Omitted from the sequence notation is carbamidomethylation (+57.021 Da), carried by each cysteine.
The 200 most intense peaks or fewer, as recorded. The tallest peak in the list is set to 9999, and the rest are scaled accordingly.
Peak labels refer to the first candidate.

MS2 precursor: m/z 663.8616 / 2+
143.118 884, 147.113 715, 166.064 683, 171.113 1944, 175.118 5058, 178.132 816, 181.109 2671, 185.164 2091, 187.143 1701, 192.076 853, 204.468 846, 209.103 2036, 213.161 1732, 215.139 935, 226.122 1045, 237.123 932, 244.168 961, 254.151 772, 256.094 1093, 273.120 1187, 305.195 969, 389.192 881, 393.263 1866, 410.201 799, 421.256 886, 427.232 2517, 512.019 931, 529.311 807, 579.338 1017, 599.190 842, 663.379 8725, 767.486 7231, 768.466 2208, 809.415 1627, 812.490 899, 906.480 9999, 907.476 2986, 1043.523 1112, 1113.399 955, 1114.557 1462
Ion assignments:
175.118  y1 +R
809.415  y7
906.480  y8 +P
1043.523  y9 +H
1114.557  y10 +A
213.161  b2 +LV
421.256  b4 +AH
185.164  a2
393.263  a4
907.476  y8 isotope
Match: LVAHPTESFGLR
Posterior probability: 90%
Mods: none
Elemental formula: C60H95N17O17
Calculated monoisotopic mass: 1325.7092 Da
Mass error: -0.4 ppm
Intensity explained: 37%
Bonds covered: 5 of 11
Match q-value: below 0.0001
Organism: Mycobacterium tuberculosis
Neutral mass: 1325.709 Da

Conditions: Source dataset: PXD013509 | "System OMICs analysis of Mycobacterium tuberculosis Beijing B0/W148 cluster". Sample source (organism): Mycobacterium tuberculosis. Recorded for this sample: material: cells; medium: Middlebrook 7H9 with OADC; extract: whole-cell lysate, in-gel trypsin digest. Enzyme: trypsin. Instrument used: Q Exactive.